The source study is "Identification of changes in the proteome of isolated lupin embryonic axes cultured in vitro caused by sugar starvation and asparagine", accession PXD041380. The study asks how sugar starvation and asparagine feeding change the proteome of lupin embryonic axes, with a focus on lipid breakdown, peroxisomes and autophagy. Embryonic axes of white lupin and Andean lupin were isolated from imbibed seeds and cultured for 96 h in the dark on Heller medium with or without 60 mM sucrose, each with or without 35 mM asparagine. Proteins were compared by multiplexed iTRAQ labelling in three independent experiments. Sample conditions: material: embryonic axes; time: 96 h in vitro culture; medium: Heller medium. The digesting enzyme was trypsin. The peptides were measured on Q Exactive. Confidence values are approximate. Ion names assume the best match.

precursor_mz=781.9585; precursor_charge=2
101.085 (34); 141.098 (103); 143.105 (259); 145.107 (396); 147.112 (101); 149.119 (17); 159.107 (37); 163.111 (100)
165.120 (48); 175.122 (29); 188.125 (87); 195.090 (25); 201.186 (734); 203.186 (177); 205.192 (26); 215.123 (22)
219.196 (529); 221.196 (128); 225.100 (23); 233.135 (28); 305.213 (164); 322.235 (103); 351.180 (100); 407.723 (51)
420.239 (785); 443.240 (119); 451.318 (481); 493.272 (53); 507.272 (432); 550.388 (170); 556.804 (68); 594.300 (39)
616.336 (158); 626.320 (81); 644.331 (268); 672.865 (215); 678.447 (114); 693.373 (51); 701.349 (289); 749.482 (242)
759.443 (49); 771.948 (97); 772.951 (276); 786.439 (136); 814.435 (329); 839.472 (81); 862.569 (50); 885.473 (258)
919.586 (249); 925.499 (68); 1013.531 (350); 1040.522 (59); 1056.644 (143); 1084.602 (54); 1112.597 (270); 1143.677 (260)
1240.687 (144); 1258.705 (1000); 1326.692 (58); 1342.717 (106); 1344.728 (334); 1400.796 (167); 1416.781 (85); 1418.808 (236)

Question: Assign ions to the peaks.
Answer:
m/z 225.100: internal SH
m/z 305.213: whole tag
m/z 351.180: b(4)++
m/z 407.723: b(5)++
m/z 420.239: b(1)
m/z 443.240: b(6)++
m/z 451.318: y(1)
m/z 507.272: b(2)
m/z 550.388: y(2)
m/z 556.804: b(8)++
m/z 616.336: a(3)
m/z 626.320: b(3)-H2O
m/z 644.331: b(3)
m/z 678.447: y(3)
m/z 701.349: b(4)
m/z 749.482: y(4)
m/z 772.951: precursor-H2O++
m/z 786.439: a(5)
m/z 814.435: b(5)
m/z 862.569: y(5)
m/z 885.473: b(6)
m/z 919.586: y(6)
m/z 1013.531: b(7)
m/z 1056.644: y(7)
m/z 1084.602: a(8)
m/z 1112.597: b(8)
m/z 1143.677: y(8)

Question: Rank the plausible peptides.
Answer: [iTRAQ8plex]-DSHGIAQVK[iTRAQ8plex], confident, 99%

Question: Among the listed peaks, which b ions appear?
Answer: b1, b2, b3, b4, b5, b6, b7 and b8.

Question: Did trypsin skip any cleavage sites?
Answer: Zero.